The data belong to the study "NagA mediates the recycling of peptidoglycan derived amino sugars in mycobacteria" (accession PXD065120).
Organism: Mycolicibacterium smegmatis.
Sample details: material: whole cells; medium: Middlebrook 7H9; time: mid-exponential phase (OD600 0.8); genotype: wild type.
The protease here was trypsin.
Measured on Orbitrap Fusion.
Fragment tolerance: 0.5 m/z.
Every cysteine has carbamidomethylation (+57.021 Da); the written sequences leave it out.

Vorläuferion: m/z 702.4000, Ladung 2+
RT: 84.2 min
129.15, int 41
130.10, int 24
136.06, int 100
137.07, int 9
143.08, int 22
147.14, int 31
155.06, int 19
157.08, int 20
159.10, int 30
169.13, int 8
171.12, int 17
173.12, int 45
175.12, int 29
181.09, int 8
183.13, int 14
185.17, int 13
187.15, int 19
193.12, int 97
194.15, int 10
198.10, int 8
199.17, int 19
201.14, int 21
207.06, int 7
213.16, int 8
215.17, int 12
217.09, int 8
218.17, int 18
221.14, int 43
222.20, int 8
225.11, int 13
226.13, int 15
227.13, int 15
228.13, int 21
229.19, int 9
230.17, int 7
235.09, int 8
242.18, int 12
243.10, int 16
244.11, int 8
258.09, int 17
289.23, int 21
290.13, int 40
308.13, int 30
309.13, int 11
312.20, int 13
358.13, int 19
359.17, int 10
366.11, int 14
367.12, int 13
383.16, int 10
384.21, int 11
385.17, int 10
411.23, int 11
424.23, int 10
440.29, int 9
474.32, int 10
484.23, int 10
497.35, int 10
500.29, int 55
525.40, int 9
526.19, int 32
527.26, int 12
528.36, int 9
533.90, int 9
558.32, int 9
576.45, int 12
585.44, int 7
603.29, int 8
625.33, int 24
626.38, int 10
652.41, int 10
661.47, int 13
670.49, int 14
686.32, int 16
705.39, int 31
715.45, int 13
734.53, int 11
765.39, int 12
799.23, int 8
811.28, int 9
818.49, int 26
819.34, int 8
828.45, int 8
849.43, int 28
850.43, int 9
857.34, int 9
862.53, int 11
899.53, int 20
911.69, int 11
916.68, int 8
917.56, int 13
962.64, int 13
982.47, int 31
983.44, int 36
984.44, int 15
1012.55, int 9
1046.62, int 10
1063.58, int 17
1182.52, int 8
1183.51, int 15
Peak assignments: 147.14 [y1 +K], 474.32 [y4 +TLL], 734.53 [y6 +M[+15.9949]L], 862.53 [y7 +Q], 243.10 [b2 +QN], 670.49 [b6], 129.15 [y1-H2O], 242.18 [y2-H2O], 225.11 [b2-H2O], 226.13 [b2-NH3], 312.20 [b3-H2O], 411.23 [b4-H2O], 525.40 [b5-NH3], 652.41 [b6-H2O], 799.23 [b7-H2O], 215.17 [a2]
Call: QNSVLQM[+15.9949]LTLLK
Conf.: likely
Not ruled out: LLMEVLGTSATLR [long shot]
The fragments do not clearly separate these candidates.
Neutral mass: 1402.785 Da